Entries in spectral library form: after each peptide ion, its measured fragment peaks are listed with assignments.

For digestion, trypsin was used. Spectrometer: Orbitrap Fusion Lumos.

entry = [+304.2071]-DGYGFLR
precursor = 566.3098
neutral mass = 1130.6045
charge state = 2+
|mass/charge|intensity|Annotation|
|:---|:---|:---|
|120.081|11|immonium F|
|175.119|25|y1|
|226.817|12||
|226.833|3||
|229.100|2||
|230.170|6||
|233.165|2||
|259.666|3||
|271.176|8|y2-NH3|
|278.114|2|int(GYG)|
|288.177|16||
|288.202|3|y2|
|305.215|2|intact tag|
|318.182|2|int(GFL)|
|322.241|2||
|328.191|1||
|336.703|21||
|350.139|1||
|358.142|8||
|397.187|3||
|403.281|3||
|418.245|3|y3-NH3|
|419.257|13||
|420.241|14|b1|
|451.319|3||
|475.266|3|y4-NH3|
|477.262|4|b2|
|490.331|3||
|492.293|3|y4|
|510.269|2||
|518.324|6||
|532.342|2||
|557.303|2|precursor-H2O²⁺|
|575.346|67||
|593.394|2||
|612.332|4|a3|
|640.325|6|b3|
|655.358|2|y5|
|660.398|6||
|671.286|1||
|677.339|2||
|694.365|1||
|695.349|4|y6-NH3|
|697.347|30|b4|
|712.377|100|y6|
|745.315|2||
|775.449|2||
|802.380|2||
|803.441|12||
|809.390|1||
|810.379|2||
|816.422|11|a5|
|827.407|4||
|844.414|24|b5|
|884.425|2||
|902.448|6||
|957.466|10||
|959.468|14||
|970.475|22||
|972.475|6||
|974.485|69||
|976.491|84||
|1002.481|7||
|1004.485|7||
END
How sure: 99%

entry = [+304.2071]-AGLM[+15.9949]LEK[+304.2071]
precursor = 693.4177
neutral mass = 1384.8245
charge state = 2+
|mass/charge|intensity|Annotation|
|:---|:---|:---|
|226.819|23||
|226.835|2||
|230.170|16||
|232.175|1||
|233.179|7||
|248.193|2||
|305.214|16|intact tag|
|322.241|4||
|388.287|3||
|390.303|2||
|405.277|10|a2|
|405.310|2||
|418.297|8||
|432.269|2||
|433.272|50|b2|
|451.319|29|y1|
|489.335|2||
|516.278|4||
|518.362|8|a3|
|520.289|4||
|522.303|2||
|522.355|4||
|530.332|3||
|536.270|2||
|546.356|42|b3|
|580.361|4|y2|
|604.363|5||
|653.398|3||
|661.401|11||
|676.408|3||
|677.414|100||
|681.424|17||
|701.416|2||
|709.419|61||
|732.421|3||
|739.428|2||
|745.393|2||
|781.454|2||
|782.456|3||
|806.476|2|b5|
|840.477|26|y4|
|863.466|2||
|864.461|4||
|897.483|1||
|907.513|2||
|912.979|2||
|934.550|3||
|935.512|8|b6|
|952.522|1||
|953.561|16|y5|
|967.521|2||
|968.521|3||
|1081.612|4||
|1153.650|3||
|1156.646|6||
|1160.645|2||
|1161.664|2||
|1166.673|2||
|1207.660|4||
|1212.677|3||
|1213.677|3||
|1224.691|34||
|1228.696|33||
|1230.702|30||
END
How sure: 85%

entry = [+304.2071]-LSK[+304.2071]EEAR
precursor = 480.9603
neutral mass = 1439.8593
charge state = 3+
|mass/charge|intensity|Annotation|
|:---|:---|:---|
|175.119|20|y1|
|226.818|23||
|229.129|5|y2-NH3|
|230.170|9||
|246.156|50|y2|
|291.434|2||
|299.089|2||
|305.214|7|intact tag|
|346.207|2||
|375.198|12|y3|
|388.287|3||
|390.303|2|a1|
|396.276|2||
|418.298|7|b1|
|434.256|3||
|437.777|2||
|469.318|13|b3²⁺|
|475.288|4|precursor-NH3³⁺|
|504.239|3|y4|
|504.799|5||
|512.288|4|y6²⁺|
|519.841|4||
|533.841|17|b4²⁺|
|539.357|3||
|584.365|8||
|598.362|22|b5²⁺|
|633.866|14||
|640.374|36||
|642.374|100||
|643.377|100||
|778.429|2|int(SK[+304.2071]EE)|
|911.552|4||
|932.655|2||
|1034.580|2||
|1038.583|8||
|1040.596|4||
|1041.589|5||
|1047.568|3||
|1054.578|8||
|1056.586|5||
|1057.584|5||
|1118.595|19||
|1126.617|62||
|1128.630|21||
|1130.628|50||
|1132.628|51||
|1154.618|13||
|1158.626|14||
END
How sure: 99%

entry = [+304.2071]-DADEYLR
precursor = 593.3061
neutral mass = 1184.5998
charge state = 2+
|mass/charge|intensity|Annotation|
|:---|:---|:---|
|112.087|33|immonium R-NH3|
|175.119|46|y1|
|221.084|9||
|226.817|49||
|226.833|11||
|230.170|27||
|239.095|20||
|249.160|8||
|271.176|6|y2-NH3|
|285.009|45||
|288.203|5|y2|
|299.061|38||
|305.215|12|intact tag|
|308.171|13||
|344.976|7||
|355.069|87||
|359.028|9||
|388.288|7||
|391.710|6||
|400.983|5||
|415.035|6||
|418.995|14||
|420.241|18|b1|
|434.240|5|y3-NH3|
|442.275|7||
|451.265|26|y3|
|451.320|18||
|513.311|11||
|520.305|13||
|561.361|17||
|562.831|23||
|576.831|13||
|580.308|86|y4|
|606.305|41|b3|
|667.373|21||
|707.355|5|a4|
|735.347|56|b4|
|745.514|7||
|752.389|5||
|766.372|73|y6|
|780.467|8||
|781.461|9||
|855.448|7||
|856.456|8||
|857.459|10||
|858.456|10||
|870.410|8|a5|
|881.400|4||
|898.409|31|b5|
|925.522|5||
|956.443|6||
|967.529|17||
|969.539|25||
|997.527|5||
|1012.451|18||
|1012.579|8||
|1013.464|21||
|1013.578|10||
|1024.472|21||
|1028.466|45||
|1029.477|88||
|1030.476|100||
|1058.488|8||
|1156.023|5||
END
How sure: 99%